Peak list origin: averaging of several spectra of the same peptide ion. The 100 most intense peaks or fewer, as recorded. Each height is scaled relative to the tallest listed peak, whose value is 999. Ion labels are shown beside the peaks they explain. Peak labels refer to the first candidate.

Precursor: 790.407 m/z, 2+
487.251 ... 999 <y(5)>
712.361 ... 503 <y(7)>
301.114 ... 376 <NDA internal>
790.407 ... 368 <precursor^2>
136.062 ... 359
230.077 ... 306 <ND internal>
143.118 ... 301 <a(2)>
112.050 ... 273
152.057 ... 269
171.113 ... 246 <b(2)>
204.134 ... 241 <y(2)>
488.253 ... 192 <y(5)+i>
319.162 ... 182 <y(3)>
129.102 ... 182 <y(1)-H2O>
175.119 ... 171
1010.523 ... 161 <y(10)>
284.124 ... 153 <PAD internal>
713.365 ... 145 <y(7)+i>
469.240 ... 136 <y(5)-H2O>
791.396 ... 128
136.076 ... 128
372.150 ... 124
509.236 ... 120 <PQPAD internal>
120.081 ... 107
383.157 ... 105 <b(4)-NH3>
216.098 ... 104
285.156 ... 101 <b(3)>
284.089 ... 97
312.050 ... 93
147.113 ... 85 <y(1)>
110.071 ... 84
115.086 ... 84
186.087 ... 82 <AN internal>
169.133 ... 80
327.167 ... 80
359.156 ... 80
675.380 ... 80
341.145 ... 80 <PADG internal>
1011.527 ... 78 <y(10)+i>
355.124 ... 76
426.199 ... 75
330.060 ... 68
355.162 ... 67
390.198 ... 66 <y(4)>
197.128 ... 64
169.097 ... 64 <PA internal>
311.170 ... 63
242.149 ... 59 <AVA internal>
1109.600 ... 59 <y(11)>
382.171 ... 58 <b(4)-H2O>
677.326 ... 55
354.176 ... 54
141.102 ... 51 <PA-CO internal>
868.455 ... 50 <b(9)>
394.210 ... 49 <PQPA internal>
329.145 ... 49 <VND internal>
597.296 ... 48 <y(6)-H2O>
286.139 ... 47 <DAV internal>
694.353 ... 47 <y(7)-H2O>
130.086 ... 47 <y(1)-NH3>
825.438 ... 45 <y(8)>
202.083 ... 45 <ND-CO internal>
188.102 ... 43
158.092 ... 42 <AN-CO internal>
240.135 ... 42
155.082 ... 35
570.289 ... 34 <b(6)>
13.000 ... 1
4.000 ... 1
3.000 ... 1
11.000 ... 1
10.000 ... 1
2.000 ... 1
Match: AVNDAVANIPQPADGK (confidence 99%)
PTMs: none; Monoisotopic mass: 1578.8002 Da; Explained intensity: 67%; Bond coverage: 11 of 15

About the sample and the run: The sample was obtained from Escherichia coli. Ion dissociation was performed by HCD.